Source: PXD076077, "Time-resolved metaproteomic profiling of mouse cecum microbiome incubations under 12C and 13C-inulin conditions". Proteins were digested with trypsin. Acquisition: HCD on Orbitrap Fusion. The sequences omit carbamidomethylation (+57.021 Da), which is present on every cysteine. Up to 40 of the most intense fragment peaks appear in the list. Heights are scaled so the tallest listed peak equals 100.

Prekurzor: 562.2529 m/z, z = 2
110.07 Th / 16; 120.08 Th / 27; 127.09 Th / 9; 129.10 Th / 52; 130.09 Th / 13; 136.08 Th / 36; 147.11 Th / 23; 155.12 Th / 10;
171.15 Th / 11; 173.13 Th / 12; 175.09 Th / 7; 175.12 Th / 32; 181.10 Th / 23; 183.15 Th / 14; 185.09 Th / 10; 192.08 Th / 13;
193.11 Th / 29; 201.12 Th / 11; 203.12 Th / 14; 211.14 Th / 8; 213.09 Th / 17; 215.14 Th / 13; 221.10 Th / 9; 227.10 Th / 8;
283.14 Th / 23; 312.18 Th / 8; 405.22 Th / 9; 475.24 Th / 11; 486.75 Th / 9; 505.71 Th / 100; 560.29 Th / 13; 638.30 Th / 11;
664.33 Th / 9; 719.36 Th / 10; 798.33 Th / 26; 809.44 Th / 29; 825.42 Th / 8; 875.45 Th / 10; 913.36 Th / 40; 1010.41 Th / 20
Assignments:
  175.12 y1
  312.18 y2
  475.24 y3
  638.30 y4
  798.33 y5
  913.36 y6
  1010.41 y7
  505.71 y7++
  211.14 b2
  183.15 a2
  185.09 internal PD-CO
  213.09 internal PD
  110.07 immonium H
  136.08 immonium Y
Best candidate: LPDCYYHR [very high]
Calculated mass: 1122.4917 Da; Precursor mass error: -0.4 ppm; Explained intensity: 46%; Cleavages seen: 7 of 7; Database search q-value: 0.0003; Residues whose order the peaks leave open: none